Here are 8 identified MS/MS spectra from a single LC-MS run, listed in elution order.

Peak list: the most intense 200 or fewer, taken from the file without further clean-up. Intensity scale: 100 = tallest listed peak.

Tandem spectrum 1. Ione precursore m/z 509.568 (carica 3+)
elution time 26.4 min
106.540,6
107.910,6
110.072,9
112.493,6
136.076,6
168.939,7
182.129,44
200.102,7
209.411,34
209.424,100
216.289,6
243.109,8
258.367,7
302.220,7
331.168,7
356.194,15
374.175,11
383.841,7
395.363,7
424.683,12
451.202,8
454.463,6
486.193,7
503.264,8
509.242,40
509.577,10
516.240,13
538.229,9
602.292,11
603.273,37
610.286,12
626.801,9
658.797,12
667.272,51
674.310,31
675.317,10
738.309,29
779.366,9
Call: LNQFSAQASEEM[+15.9949]R, probability 90%
Protein: Carboxyl-terminal-processing protease (prc, P73458); Precursor neutral mass: 1525.682 Da; Stretches of unproven order: L1-Q3, S5-Q7, S9-E10, E11-R13
Labelled peaks:
356.194 b3
424.683 y7-H2O²⁺
451.202 y3
503.264 b4
516.240 y4-CH4SO
603.273 y5-CH4SO
667.272 y5
674.310 y6-CH4SO
675.317 y6-CH4SO+i
738.309 y6

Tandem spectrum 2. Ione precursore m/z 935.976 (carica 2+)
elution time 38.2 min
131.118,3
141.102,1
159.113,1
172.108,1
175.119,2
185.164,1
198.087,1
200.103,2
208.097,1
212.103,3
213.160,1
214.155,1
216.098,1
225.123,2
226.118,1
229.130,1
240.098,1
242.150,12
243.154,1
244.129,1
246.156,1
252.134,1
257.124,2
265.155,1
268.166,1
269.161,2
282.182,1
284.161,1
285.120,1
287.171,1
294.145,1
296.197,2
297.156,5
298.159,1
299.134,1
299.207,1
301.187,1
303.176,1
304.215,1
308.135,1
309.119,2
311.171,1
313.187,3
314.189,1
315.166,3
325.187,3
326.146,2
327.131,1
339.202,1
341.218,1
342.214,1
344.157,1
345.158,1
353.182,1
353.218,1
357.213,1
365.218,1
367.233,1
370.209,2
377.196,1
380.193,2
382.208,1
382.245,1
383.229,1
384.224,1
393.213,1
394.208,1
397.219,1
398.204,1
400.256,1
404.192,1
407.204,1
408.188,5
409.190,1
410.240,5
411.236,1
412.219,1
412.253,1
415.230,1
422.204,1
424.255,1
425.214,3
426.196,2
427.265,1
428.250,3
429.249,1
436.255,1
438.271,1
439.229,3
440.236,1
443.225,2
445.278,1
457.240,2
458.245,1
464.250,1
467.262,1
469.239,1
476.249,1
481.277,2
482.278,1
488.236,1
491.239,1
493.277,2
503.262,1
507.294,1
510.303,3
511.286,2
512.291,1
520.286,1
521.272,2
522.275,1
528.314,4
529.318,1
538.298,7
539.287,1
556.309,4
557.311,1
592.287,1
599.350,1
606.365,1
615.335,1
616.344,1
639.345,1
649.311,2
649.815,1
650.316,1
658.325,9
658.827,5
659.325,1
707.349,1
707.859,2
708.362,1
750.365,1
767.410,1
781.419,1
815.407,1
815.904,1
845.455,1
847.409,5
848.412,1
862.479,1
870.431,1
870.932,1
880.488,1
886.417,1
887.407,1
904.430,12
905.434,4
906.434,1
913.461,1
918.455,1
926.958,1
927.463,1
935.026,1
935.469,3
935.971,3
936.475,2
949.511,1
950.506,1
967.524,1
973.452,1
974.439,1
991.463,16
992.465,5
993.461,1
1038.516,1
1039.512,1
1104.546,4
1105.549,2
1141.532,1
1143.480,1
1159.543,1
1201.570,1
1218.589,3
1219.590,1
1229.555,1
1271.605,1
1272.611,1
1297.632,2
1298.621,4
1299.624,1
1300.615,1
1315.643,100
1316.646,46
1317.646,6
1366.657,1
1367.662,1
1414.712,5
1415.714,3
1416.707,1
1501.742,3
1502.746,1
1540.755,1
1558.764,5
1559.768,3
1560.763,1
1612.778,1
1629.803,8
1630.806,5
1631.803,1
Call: LQAGSVPNLSGPTGTNMAR, probability 99%
Protein: Slr1908 protein (slr1908, P73103); Precursor neutral mass: 1869.937 Da; Stretches of unproven order: L1-Q2, P12-T13
Labelled peaks:
172.108 internal-QA-CO
175.119 y1
198.087 internal-TN-H2O
200.103 internal-QA
212.103 internal-PN
214.155 a2
216.098 internal-TN
225.123 b2-NH3
226.118 internal-GSV-H2O
229.130 y2-NH3
242.150 b2
243.154 b2+i
244.129 internal-GSV
246.156 y2
257.124 internal-QAG
284.161 internal-SVP
297.156 internal-NLS-H2O
298.159 internal-NLS-H2O+i
311.171 internal-VPN
313.187 b3
314.189 b3+i
315.166 internal-NLS
325.187 internal-PNL
342.214 a4
344.157 internal-QAGS
345.158 internal-QAGS+i
353.182 b4-NH3
370.209 b4
377.196 y3
398.204 internal-SVPN
412.219 internal-PNLS
424.255 internal-VPNL
439.229 b5-H2O
440.236 b5-H2O+i
457.240 b5
458.245 b5+i
469.239 internal-PNLSG
491.239 y4
528.314 a6
529.318 a6+i
538.298 b6-H2O
539.287 b6-NH3
556.309 b6
557.311 b6+i
592.287 y5
649.311 y6
650.316 y6+i
658.325 y13²⁺
658.827 y13²⁺+i
659.325 y13²⁺+2i
707.859 y14²⁺
708.362 y14²⁺+i
767.410 b8
815.407 y17²⁺
847.409 y8
848.412 y8+i
862.479 b9-H2O
870.431 y18-H2O²⁺
870.932 y18-H2O²⁺+i
880.488 b9
886.417 y9-H2O
887.407 y9-NH3
904.430 y9
905.434 y9+i
906.434 y9+2i
935.971 p²⁺
936.475 p²⁺+i
949.511 b10-H2O
950.506 b10-H2O+i
967.524 b10
973.452 y10-H2O
974.439 y10-NH3
991.463 y10
992.465 y10+i
993.461 y10+2i
1104.546 y11
1105.549 y11+i
1201.570 y12-NH3
1218.589 y12
1219.590 y12+i
1297.632 y13-H2O
1298.621 y13-NH3
1299.624 y13-NH3+i
1315.643 y13
1316.646 y13+i
1317.646 y13+2i
1414.712 y14
1415.714 y14+i
1416.707 y14+2i
1501.742 y15
1502.746 y15+i
1540.755 y16-H2O
1558.764 y16
1559.768 y16+i
1560.763 y16+2i
1612.778 y17-NH3
1629.803 y17
1630.806 y17+i
1631.803 y17+2i

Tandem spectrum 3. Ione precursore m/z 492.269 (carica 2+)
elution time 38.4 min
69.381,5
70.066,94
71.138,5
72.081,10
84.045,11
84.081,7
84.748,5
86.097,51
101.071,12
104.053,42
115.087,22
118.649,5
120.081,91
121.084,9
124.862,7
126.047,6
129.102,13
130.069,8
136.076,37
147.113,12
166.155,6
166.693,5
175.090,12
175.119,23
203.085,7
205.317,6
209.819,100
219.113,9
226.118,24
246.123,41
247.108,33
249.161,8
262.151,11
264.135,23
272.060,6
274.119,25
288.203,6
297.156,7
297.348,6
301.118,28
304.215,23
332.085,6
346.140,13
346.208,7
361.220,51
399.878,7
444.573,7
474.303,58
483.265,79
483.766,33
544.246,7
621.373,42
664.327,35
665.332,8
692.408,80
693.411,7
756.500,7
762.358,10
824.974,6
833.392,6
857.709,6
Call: QYAFIVSR, probability 99%
Protein: Thylakoid membrane protein slr1796 (slr1796, P72804); Precursor neutral mass: 982.523 Da; Stretches of unproven order: Q1-Y2
Labelled peaks:
72.081 immonium V
84.045 immonium Q-NH3
86.097 immonium L/I
101.071 a1
120.081 immonium F
121.084 immonium F+i
136.076 immonium Y
175.119 y1
219.113 internal-AF
262.151 y2
264.135 a2
274.119 b2-H2O
346.140 b3-NH3
361.220 y3
474.303 y4
483.265 p-H2O²⁺
483.766 p-H2O²⁺+i
621.373 y5
692.408 y6
693.411 y6+i

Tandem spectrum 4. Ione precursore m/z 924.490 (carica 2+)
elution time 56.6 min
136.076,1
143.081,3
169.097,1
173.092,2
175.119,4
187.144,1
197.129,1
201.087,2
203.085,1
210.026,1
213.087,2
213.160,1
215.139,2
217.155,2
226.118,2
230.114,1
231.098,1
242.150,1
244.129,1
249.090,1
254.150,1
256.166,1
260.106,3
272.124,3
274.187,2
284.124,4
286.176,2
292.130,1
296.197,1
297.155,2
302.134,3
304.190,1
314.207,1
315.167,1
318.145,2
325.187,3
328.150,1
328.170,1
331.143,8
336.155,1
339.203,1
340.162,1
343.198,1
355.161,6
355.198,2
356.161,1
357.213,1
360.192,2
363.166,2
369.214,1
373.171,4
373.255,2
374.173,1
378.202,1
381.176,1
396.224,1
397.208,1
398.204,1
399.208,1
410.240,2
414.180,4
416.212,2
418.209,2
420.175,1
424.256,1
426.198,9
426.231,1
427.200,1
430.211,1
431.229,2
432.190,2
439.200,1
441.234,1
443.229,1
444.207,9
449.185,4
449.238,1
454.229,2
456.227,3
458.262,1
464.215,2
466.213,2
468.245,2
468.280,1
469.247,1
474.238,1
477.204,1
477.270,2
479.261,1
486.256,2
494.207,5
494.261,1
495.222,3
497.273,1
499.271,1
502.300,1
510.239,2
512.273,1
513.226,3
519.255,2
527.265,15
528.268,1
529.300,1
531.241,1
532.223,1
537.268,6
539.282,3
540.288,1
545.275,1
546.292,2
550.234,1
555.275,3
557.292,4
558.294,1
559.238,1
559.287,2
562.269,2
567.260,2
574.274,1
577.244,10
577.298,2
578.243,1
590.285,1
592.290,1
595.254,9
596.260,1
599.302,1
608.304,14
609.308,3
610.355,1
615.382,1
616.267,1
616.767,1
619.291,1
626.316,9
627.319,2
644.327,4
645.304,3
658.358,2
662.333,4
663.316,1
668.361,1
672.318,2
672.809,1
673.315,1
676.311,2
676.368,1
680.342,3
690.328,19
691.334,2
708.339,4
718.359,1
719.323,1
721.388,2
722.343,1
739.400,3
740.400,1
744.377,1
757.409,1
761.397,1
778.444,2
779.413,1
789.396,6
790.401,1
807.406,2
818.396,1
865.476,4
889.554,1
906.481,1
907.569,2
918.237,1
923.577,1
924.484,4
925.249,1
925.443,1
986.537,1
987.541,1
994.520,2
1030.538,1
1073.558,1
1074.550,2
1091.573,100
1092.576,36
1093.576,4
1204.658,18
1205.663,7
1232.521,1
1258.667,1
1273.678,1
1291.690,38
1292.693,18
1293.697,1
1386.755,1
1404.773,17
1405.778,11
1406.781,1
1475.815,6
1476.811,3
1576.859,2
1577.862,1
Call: AAETALSLPESYIEVVR, probability 99%
Protein: Aspartate aminotransferase (aspC, Q55679); Precursor neutral mass: 1846.965 Da; Stretches of unproven order: none
Labelled peaks:
136.076 immonium Y
143.081 b2
173.092 internal-TA
175.119 y1
201.087 internal-AE
213.087 internal-ET-H2O
231.098 internal-ET
244.129 a3
272.124 b3
274.187 y2
284.124 internal-AET-H2O
286.176 internal-TAL
296.197 internal-LSL-H2O
302.134 internal-AET
314.207 internal-LSL
355.161 b4-H2O
356.161 b4-H2O+i
373.171 b4
373.255 y3
374.173 b4+i
416.212 a5
426.198 b5-H2O
427.200 b5-H2O+i
444.207 b5
502.300 y4
529.300 a6
539.282 b6-H2O
540.288 b6-H2O+i
546.292 y9²⁺
557.292 b6
558.294 b6+i
590.285 internal-PESYI
615.382 y5
626.316 b7-H2O
627.319 b7-H2O+i
644.327 b7
719.323 internal-PESYIE
739.400 b8-H2O
740.400 b8-H2O+i
757.409 b8
778.444 y6
865.476 y7
994.520 y8
1073.558 y9-H2O
1074.550 y9-NH3
1091.573 y9
1092.576 y9+i
1093.576 y9+2i
1204.658 y10
1205.663 y10+i
1273.678 y11-H2O
1291.690 y11
1292.693 y11+i
1293.697 y11+2i
1386.755 y12-H2O
1404.773 y12
1405.778 y12+i
1406.781 y12+2i
1475.815 y13
1476.811 y13+i
1576.859 y14
1577.862 y14+i

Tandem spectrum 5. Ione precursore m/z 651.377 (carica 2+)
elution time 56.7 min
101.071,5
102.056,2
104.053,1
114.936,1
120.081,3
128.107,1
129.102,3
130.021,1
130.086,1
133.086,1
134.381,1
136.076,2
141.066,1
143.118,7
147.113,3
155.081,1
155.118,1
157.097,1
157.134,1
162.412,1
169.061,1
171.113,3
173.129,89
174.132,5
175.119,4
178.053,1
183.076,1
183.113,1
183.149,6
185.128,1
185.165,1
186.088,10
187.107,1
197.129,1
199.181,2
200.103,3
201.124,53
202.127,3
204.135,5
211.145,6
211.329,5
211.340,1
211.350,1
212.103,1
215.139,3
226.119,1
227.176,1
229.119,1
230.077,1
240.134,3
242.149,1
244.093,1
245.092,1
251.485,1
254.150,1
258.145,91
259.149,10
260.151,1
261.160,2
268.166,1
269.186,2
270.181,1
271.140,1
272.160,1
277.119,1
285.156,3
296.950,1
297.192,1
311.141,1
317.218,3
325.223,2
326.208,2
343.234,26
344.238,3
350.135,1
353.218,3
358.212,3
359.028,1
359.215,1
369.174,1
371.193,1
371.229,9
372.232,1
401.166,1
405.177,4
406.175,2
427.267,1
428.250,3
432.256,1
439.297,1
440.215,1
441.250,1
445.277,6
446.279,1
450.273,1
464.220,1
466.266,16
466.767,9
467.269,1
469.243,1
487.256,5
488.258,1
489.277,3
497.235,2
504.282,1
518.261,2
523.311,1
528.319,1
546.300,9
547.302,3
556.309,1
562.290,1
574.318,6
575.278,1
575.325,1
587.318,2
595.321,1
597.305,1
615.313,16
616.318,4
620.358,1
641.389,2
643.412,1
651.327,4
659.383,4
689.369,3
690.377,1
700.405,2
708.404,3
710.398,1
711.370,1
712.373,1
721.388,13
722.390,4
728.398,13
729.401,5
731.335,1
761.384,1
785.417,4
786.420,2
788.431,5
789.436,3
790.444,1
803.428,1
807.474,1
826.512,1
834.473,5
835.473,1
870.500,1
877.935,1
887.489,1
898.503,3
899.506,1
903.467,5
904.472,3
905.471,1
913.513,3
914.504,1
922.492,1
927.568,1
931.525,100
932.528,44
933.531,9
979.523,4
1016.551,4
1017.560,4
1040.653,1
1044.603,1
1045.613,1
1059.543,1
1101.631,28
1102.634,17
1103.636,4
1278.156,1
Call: TVGLPLFEQIGK, probability 99%
Protein: Rubisco operon transcriptional regulator (rbcR, P73862); Precursor neutral mass: 1300.739 Da; Stretches of unproven order: T1-V2
Labelled peaks:
101.071 immonium Q
102.056 immonium E
120.081 immonium F
129.102 y1-H2O
130.086 y1-NH3
143.118 internal-GL-CO
147.113 y1
157.097 internal-VG
171.113 internal-GL
173.129 a2
174.132 a2+i
183.113 b2-H2O
183.149 internal-LP-CO
187.107 y2-NH3
201.124 b2
202.127 b2+i
204.135 y2
211.145 internal-LP
240.134 b3-H2O
242.149 internal-QI
258.145 b3
259.149 b3+i
260.151 b3+2i
261.160 internal-LF
268.166 internal-GLP
270.181 internal-VGL
277.119 internal-FE
317.218 y3
343.234 a4
344.238 a4+i
353.218 b4-H2O
358.212 internal-PLF
359.215 internal-PLF+i
371.193 internal-EQI
371.229 b4
372.232 b4+i
405.177 internal-FEQ
427.267 y4-H2O
428.250 y4-NH3
445.277 y4
446.279 y4+i
450.273 b5-H2O
466.266 y8²⁺
466.767 y8²⁺+i
467.269 y8²⁺+2i
487.256 internal-PLFE
488.258 internal-PLFE+i
518.261 internal-LFEQ
556.309 y5-H2O
574.318 y5
575.325 y5+i
615.313 internal-PLFEQ
616.318 internal-PLFEQ+i
721.388 y6
722.390 y6+i
728.398 internal-PLFEQI
729.401 internal-PLFEQI+i
834.473 y7
835.473 y7+i
913.513 y8-H2O
914.504 y8-NH3
931.525 y8
932.528 y8+i
933.531 y8+2i
1044.603 y9
1045.613 y9+i
1101.631 y10
1102.634 y10+i
1103.636 y10+2i
Likely also present: ANVLDVSQLWR (2+), giving y1 175.119, b2 186.088, b3 285.156, y5 689.369, y7 903.467, y8 1016.551

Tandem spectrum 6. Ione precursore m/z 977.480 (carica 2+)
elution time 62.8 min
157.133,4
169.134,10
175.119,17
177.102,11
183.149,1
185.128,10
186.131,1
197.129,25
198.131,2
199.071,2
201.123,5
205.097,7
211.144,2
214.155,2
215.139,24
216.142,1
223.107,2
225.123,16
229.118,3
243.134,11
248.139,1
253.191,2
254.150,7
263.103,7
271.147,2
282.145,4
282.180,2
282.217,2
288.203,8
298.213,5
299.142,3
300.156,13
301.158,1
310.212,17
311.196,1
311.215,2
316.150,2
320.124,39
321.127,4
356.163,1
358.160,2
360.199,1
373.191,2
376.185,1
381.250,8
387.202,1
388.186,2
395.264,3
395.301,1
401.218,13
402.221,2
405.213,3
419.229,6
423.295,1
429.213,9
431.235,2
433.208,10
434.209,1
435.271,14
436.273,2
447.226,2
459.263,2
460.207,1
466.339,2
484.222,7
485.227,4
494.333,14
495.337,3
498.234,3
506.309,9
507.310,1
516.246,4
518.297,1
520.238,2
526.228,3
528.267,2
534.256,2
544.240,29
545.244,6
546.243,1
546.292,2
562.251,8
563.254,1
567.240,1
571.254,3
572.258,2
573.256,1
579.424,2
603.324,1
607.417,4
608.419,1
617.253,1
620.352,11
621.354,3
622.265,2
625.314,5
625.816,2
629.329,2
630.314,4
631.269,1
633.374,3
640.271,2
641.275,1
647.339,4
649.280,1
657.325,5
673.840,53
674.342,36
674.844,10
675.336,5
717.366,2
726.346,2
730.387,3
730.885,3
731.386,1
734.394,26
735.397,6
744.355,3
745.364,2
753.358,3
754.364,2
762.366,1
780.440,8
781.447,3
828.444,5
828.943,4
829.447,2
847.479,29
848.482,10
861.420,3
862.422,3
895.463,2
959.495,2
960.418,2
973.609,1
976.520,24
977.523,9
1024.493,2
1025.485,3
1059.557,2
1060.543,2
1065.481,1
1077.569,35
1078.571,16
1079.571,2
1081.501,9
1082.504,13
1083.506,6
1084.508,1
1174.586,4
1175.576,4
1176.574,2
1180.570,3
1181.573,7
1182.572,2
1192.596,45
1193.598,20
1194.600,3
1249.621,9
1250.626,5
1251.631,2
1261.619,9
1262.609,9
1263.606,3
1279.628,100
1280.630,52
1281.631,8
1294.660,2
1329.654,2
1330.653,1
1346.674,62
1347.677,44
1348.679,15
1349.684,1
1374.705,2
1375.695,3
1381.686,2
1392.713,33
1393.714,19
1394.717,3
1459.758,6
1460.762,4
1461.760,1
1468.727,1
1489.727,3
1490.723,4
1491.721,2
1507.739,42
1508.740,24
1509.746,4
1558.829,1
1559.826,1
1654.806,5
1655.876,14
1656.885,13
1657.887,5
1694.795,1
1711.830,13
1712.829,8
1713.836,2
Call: ELGFDLSDTELNNAFIR, probability 99%
Protein: 2-isopropylmalate synthase (leuA, P48576); Precursor neutral mass: 1952.945 Da; Stretches of unproven order: E1-L2, T9-E10
Labelled peaks:
175.119 y1
177.102 internal-GF-CO
201.123 internal-LS
205.097 internal-GF
215.139 a2
216.142 a2+i
225.123 b2-H2O
229.118 internal-DL
243.134 b2
263.103 internal-FD
282.145 b3-H2O
288.203 y2
300.156 b3
301.158 b3+i
316.150 internal-DLS
320.124 internal-GFD
321.127 internal-GFD+i
376.185 internal-FDL
419.229 a4
429.213 b4-H2O
433.208 internal-LGFD
434.209 internal-LGFD+i
435.271 y3
436.273 y3+i
447.226 b4
506.309 y4
507.310 y4+i
534.256 a5
544.240 b5-H2O
545.244 b5-H2O+i
546.243 b5-H2O+2i
562.251 b5
563.254 b5+i
603.324 y5-NH3
620.352 y5
621.354 y5+i
647.339 a6
657.325 b6-H2O
675.336 b6
717.366 y6-NH3
734.394 y6
735.397 y6+i
744.355 b7-H2O
745.364 b7-H2O+i
762.366 b7
847.479 y7
848.482 y7+i
959.495 y8-NH3
1059.557 y9-H2O
1060.543 y9-NH3
1077.569 y9
1078.571 y9+i
1079.571 y9+2i
1174.586 y10-H2O
1175.576 y10-NH3
1176.574 y10-NH3+i
1192.596 y10
1193.598 y10+i
1194.600 y10+2i
1261.619 y11-H2O
1279.628 y11
1280.630 y11+i
1281.631 y11+2i
1374.705 y12-H2O
1375.695 y12-NH3
1392.713 y12
1393.714 y12+i
1394.717 y12+2i
1489.727 y13-H2O
1490.723 y13-NH3
1491.721 y13-NH3+i
1507.739 y13
1508.740 y13+i
1509.746 y13+2i
1654.806 y14
1694.795 y15-NH3
1711.830 y15
1712.829 y15+i
1713.836 y15+2i
Likely also present: AIIPVLPPQEDFPYVVR (2+), giving b2 185.128, b3 298.213, b4 395.264, b5 494.333, b6 607.417, y5 633.374, y6 780.440, y7 895.463, y10 1249.621, y11 1346.674, y12 1459.758, y13 1558.829, y14 1655.876

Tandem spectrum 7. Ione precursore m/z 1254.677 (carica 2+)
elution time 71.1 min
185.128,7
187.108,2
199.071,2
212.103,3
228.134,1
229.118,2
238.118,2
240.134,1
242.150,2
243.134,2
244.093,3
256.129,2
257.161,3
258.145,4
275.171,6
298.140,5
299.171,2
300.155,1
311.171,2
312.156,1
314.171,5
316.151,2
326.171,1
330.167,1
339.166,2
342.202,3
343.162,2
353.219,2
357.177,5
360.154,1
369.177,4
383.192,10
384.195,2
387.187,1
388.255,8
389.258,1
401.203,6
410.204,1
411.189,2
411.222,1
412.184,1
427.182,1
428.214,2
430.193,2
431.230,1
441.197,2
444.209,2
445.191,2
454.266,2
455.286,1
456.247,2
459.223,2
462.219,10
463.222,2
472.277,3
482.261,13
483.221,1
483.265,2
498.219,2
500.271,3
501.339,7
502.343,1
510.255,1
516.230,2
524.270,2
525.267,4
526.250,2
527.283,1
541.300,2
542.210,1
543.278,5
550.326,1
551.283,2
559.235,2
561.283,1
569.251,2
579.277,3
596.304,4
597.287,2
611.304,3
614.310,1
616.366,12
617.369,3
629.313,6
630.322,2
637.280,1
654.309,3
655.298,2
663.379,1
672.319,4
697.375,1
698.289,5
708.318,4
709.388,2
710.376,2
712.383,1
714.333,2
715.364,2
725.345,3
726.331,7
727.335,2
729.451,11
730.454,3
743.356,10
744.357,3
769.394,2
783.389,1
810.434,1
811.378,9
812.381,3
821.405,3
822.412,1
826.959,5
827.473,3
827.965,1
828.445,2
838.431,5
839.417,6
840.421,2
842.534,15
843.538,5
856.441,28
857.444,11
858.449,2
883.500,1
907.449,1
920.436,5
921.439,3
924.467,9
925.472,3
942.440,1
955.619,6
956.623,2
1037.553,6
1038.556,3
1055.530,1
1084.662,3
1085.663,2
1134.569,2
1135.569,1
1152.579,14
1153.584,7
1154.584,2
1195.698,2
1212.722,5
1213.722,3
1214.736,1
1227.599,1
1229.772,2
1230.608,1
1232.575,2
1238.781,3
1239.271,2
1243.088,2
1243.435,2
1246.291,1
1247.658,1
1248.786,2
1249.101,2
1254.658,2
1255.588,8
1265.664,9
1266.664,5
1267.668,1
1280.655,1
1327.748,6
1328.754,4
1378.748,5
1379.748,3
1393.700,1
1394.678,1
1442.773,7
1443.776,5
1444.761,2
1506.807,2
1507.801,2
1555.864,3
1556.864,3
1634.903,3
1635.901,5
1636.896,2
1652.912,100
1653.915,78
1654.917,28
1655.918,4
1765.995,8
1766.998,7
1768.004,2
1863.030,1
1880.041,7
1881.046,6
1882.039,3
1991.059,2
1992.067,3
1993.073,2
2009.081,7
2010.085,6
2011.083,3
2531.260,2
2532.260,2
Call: AIESVENLPLDDQEILLDIIQK, probability 99%
Protein: Ssl2920 protein (ssl2920, P72995); Precursor neutral mass: 2507.339 Da; Stretches of unproven order: A1-I2, Q21-K22
Labelled peaks:
185.128 b2
187.108 internal-SV
228.134 internal-NL
229.118 internal-VE
242.150 internal-IQ
243.134 internal-IE
244.093 internal-EN
257.161 y2-H2O
258.145 y2-NH3
275.171 y2
298.140 internal-ESV-H2O
312.156 internal-IES-H2O
314.171 b3
316.151 internal-ESV
326.171 internal-PLD
330.167 internal-IES
339.166 internal-ENL-H2O
342.202 internal-LLD
343.162 internal-VEN
357.177 internal-ENL
383.192 b4-H2O
384.195 b4-H2O+i
388.255 y3
389.258 y3+i
401.203 b4
430.193 internal-SVEN
441.197 internal-PLDD
445.191 internal-ESVE
455.286 internal-ILLD
456.247 internal-VENL
472.277 a5
482.261 b5-H2O
483.265 b5-H2O+i
500.271 b5
501.339 y4
502.343 y4+i
611.304 b6-H2O
616.366 y5
617.369 y5+i
629.313 b6
630.322 b6+i
715.364 a7
725.345 b7-H2O
726.331 b7-NH3
727.335 b7-NH3+i
729.451 y6
730.454 y6+i
743.356 b7
744.357 b7+i
826.959 y14²⁺
828.445 a8
838.431 b8-H2O
839.417 b8-NH3
840.421 b8-NH3+i
842.534 y7
843.538 y7+i
856.441 b8
857.444 b8+i
858.449 b8+2i
883.500 y15²⁺
955.619 y8
956.623 y8+i
1084.662 y9
1085.663 y9+i
1195.698 y10-NH3
1212.722 y10
1213.722 y10+i
1214.736 y10+2i
1327.748 y11
1328.754 y11+i
1442.773 y12
1443.776 y12+i
1555.864 y13
1556.864 y13+i
1634.903 y14-H2O
1635.901 y14-H2O+i
1636.896 y14-H2O+2i
1652.912 y14
1653.915 y14+i
1654.917 y14+2i
1655.918 y14+3i
1765.995 y15
1766.998 y15+i
1768.004 y15+2i
1880.041 y16
1881.046 y16+i
1882.039 y16+2i
1991.059 y17-H2O
1992.067 y17-NH3
1993.073 y17-NH3+i
2009.081 y17
2010.085 y17+i
2011.083 y17+2i

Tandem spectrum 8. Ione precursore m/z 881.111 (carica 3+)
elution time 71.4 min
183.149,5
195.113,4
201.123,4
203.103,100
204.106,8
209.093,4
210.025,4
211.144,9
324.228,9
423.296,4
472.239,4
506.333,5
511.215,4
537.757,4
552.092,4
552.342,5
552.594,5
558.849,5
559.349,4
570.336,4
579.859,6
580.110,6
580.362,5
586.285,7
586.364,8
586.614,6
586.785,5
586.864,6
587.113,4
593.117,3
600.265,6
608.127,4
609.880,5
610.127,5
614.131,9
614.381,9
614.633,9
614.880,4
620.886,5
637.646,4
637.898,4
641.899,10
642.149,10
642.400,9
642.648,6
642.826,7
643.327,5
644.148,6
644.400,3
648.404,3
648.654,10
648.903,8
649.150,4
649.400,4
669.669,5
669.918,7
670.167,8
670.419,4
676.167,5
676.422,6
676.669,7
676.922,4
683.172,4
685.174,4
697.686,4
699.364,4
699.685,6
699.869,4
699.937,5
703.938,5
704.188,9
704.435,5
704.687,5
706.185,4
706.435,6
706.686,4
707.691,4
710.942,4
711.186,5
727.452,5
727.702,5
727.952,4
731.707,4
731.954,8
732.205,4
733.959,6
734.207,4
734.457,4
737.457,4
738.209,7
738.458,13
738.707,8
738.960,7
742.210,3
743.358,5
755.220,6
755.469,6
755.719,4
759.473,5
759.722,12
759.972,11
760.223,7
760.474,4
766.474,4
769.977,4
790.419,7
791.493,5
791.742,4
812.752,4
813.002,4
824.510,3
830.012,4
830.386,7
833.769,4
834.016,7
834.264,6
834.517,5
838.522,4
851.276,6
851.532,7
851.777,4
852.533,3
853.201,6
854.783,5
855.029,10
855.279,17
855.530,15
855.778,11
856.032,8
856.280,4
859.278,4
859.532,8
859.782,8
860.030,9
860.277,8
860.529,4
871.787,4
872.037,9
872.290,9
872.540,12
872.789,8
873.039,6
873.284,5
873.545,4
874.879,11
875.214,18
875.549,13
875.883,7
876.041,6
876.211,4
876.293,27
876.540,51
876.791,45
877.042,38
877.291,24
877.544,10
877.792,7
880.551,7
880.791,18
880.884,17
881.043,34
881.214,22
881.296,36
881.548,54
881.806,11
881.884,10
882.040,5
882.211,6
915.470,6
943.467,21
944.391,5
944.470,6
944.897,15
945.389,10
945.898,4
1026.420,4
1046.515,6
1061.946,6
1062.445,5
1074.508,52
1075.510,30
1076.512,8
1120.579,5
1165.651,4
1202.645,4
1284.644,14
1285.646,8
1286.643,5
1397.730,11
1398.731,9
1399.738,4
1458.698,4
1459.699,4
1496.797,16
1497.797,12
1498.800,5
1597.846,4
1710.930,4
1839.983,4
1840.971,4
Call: MGRLEENIMPLLVTLEGENVAEPS, probability 90%
Protein: Low-affinity Na(+)/H(+) antiporter NhaS1 (nhaS1, P73863); Precursor neutral mass: 2640.311 Da; Stretches of unproven order: M1-N7, G17-E22, P23-S24
Labelled peaks:
203.103 y2
204.106 y2+i
324.228 internal-PLL
423.296 internal-PLLV
472.239 b8²⁺
537.757 b9²⁺
586.285 b10²⁺
586.785 b10²⁺+i
642.826 b11²⁺
643.327 b11²⁺+i
699.364 b12²⁺
699.869 b12²⁺+i
790.419 b14-H2O²⁺
830.386 b7
915.470 a8
943.467 b8
944.470 b8+i
1046.515 a9
1074.508 b9
1075.510 b9+i
1076.512 b9+2i
1284.644 b11
1285.646 b11+i
1286.643 b11+2i
1397.730 b12
1398.731 b12+i
1399.738 b12+2i
1496.797 b13
1497.797 b13+i
1498.800 b13+2i
1597.846 b14
1710.930 b15
1839.983 b16
1840.971 b16+i

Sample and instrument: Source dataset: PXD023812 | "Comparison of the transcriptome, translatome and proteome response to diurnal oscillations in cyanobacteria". The analysed material came from Synechocystis sp. PCC 6803 substr. GT-I. The sample: strain: PCC 6803 substrain GT-I; material: cells; medium: BG-11; setting: turbidostat photobioreactor, artificial day-night light regime, 7% CO2. Digest: trypsin. Spectra were acquired by HCD fragmentation; the instrument was Q Exactive HF.